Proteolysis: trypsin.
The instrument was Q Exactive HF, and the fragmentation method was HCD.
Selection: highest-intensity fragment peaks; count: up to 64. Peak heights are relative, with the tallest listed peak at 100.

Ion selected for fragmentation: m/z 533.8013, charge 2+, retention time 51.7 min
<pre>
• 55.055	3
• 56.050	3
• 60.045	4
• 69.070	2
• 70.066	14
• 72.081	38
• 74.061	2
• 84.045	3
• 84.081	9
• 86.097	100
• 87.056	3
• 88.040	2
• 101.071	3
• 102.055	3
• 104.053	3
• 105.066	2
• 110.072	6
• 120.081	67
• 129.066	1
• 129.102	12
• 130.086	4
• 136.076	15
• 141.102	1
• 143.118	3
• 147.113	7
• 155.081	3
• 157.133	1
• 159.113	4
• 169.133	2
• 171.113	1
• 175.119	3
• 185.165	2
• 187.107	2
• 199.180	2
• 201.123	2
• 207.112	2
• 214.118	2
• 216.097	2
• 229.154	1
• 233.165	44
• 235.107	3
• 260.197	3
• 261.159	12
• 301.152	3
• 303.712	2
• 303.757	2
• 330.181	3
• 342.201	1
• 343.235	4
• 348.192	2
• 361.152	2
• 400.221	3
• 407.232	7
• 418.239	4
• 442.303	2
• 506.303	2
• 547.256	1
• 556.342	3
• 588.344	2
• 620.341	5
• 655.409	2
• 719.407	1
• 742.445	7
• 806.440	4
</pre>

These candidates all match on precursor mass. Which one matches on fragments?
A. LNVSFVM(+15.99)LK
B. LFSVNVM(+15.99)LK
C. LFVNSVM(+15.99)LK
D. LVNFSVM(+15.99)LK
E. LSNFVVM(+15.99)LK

Answer: B, LFSVNVM(+15.99)LK.

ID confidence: 99%
Peak labels: immonium S (60.045), immonium V (72.081), immonium K-17 (84.081), immonium L/I (86.097), immonium N (87.056), immonium M (104.053), immonium F (120.081), y1-18 (129.102), y1-17 (130.086), y1 (147.113), int. SV-28 (159.113), int. SV (187.107), int. FS-28 (207.112), int. VN (214.118), a2 (233.165), int. FS (235.107), y2 (260.197), b2 (261.159), int. SVN (301.152), b3-18 (330.181), y3-64 (343.235), b3 (348.192), int. NVM(+15.99) (361.152), int. SVNV (400.221), y3 (407.232), y4-64 (442.303), y4 (506.303), y5-64 (556.342), y5 (620.341), y6-64 (655.409), y6 (719.407), y7-64 (742.445), y7 (806.440)